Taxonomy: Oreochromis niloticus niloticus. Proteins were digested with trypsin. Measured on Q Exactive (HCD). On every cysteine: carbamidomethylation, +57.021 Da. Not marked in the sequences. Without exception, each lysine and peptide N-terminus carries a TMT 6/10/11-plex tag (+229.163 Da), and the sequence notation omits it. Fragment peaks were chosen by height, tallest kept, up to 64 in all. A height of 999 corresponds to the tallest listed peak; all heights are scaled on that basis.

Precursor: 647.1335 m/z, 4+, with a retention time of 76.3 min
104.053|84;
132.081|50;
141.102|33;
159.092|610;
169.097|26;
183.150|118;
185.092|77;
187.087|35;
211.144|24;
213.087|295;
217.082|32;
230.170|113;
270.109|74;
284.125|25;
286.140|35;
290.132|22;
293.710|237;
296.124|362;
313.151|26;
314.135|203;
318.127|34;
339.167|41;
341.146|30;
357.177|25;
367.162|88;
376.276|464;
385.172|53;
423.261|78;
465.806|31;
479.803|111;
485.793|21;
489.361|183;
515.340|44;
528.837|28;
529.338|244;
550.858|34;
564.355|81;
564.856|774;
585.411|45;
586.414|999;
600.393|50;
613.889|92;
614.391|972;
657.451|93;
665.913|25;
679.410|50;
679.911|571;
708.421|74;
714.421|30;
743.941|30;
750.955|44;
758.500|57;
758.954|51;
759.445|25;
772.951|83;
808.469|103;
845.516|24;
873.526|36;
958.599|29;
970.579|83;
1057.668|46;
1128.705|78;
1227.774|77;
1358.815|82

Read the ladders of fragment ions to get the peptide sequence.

A precursor at m/z 647.1335 with charge 4+ means a neutral mass of 2584.505 Da.

y series, C-terminal end first, starting from the mass of water plus a proton (19.018):
y1 376.276: +357.258 = K(+229.16)
y2 489.361: +113.085 = L/I
y3 586.414: +97.053 = P
y4 657.451: +71.037 = A
y5 758.500: +101.049 = T
y6 873.526: +115.026 = D
y7 970.579: +97.053 = P
Between the last y ion and the whole peptide (MH+): 1614.93 = a gap (residues unknown)

Stepping through the b ions from the N-terminus, beginning from a proton (1.007):
b? 845.516: +844.509 = a gap (residues unknown)
b? 958.599: +113.083 = L/I
b? 1057.668: +99.069 = V
b? 1128.705: +71.037 = A
b? 1227.774: +99.069 = V
b? 1358.815: +131.041 = M

The complement of y 970.579 lies 257.13 from b 1358.815: a gap that could be A + W

What the steps support is [gap 844.509]LVAVM[gap 257.13]PDTAPLK; they leave the rest open. I and L are not distinguished.

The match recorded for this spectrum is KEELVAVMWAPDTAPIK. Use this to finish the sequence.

[TMT6plex]-K[TMT6plex]EE weighs 844.506, for the gap of 844.509.
WA weighs 257.116, for the gap of 257.13.
Calculated mass 2584.491 Da; observed 2584.505 Da.

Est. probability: 99%
Peak annotations: 586.414 y3, 614.391 b7²⁺, 564.856 b6²⁺, 159.092 imm W, 679.911 b8²⁺, 376.276 y1, 296.124 int. PDT-H2O, 213.087 int. PD, 529.338 b5²⁺, 293.710 y3²⁺, 314.135 int. PDT, 489.361 y2, 183.150 int. PI-CO, 230.170 whole tag, 479.803 b4²⁺, 808.469 b10²⁺, 657.451 y4, 104.053 imm M, 772.951 b9²⁺, 970.579 y7, 1358.815 b8, 423.261 b3²⁺, 1128.705 b6, 1227.774 b7, 185.092 int. PD-CO, 758.500 y5, 385.172 int. APDT, 1057.668 b5, 873.526 y6, 318.127 int. MW, 141.102 int. AP-CO, 217.082 int. DT, 958.599 b4, 169.097 int. AP, 284.125 int. APD, 845.516 b3, 211.144 int. PI, 290.132 int. MW-CO, 485.793 y7²⁺